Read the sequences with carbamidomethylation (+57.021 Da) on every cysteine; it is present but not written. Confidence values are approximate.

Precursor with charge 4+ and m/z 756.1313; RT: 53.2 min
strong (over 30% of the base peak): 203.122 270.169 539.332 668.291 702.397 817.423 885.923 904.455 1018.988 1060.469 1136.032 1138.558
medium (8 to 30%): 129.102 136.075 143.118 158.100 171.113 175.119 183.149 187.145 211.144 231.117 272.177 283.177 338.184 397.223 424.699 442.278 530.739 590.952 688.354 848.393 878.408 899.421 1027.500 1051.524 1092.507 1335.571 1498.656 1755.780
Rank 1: GIAPIWISGENIPQEKDIPDCPCGAKR, highly likely
PTMs: only the fixed ones; Chemical formula: C131H209N37O41S2; Calculated monoisotopic mass: 3020.4848 Da; Mass error: +3.7 ppm; Share of listed intensity explained: 28%; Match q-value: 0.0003; Protein match: Programmed cell death protein 2 (PDCD2, Q16342); Observed mass: 3020.496 Da
Fragment assignments:
143.118 → a_2
171.113 → b_2
175.119 → y_1
397.223 → PIW internal
424.699 → y_7²⁺
530.739 → y_9²⁺
590.952 → y_15³⁺
688.354 → y_6
848.393 → y_7
885.923 → y_15²⁺
1060.469 → y_9
1092.507 → y_19²⁺
1136.032 → y_20²⁺

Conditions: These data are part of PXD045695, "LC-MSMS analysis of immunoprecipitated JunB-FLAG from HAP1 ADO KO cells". Biological source: Homo sapiens. Sample details: strain: HAP1; material: cells; genotype: ADO knockout, transfected with JUNB-FLAG plasmid; health: chronic myelogenous leukemia derived cell line; treatment: non-targeting control siRNA; dose: 25 nM siRNA; medium: IMDM; extract: JUNB-FLAG immunoprecipitation (Flag-Trap), Arg-C digest. The fragmentation method was HCD, and the measurements were made on Orbitrap Eclipse.